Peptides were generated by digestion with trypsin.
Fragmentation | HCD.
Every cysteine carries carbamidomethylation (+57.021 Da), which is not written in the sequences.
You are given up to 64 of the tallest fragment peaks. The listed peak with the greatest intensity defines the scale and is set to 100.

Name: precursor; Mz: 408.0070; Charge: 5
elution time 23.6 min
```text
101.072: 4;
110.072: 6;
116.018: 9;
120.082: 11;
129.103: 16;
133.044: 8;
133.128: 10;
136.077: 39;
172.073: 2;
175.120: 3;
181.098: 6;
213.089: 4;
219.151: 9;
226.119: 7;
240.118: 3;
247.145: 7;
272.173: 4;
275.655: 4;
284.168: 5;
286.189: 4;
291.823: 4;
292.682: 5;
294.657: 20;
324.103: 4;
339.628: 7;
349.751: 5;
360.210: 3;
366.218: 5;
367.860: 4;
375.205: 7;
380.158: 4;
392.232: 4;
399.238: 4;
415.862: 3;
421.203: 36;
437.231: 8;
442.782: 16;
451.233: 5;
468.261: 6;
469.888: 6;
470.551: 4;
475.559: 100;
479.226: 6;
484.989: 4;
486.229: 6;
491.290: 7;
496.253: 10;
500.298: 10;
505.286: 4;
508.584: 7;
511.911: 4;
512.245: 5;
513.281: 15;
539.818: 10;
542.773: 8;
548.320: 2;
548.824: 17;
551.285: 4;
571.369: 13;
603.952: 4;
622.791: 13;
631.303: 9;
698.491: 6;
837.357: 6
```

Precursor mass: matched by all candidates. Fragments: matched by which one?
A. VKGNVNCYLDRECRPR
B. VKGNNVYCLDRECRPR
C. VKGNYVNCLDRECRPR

VKGNNVYCLDRECRPR, choice B. In terms of matched b and y ions, the counts are 9 for A, 13 for B and 10 for C.

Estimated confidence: firm, 99%
Annotation:
133.044  Imm-C(cam)
136.077  Imm-Y
172.073  internal GN
175.120  y1
272.173  y2
291.823  y6+++
294.657  y4++
324.103  internal YC
367.860  y8+++
399.238  b4
421.203  y9+++
437.231  y6++
475.559  y10+++
486.229  y7-NH3++
496.253  b5-NH3
508.584  y11+++
513.281  b5
542.773  y8-NH3++
551.285  y8++
622.791  y9-NH3++
631.303  y9++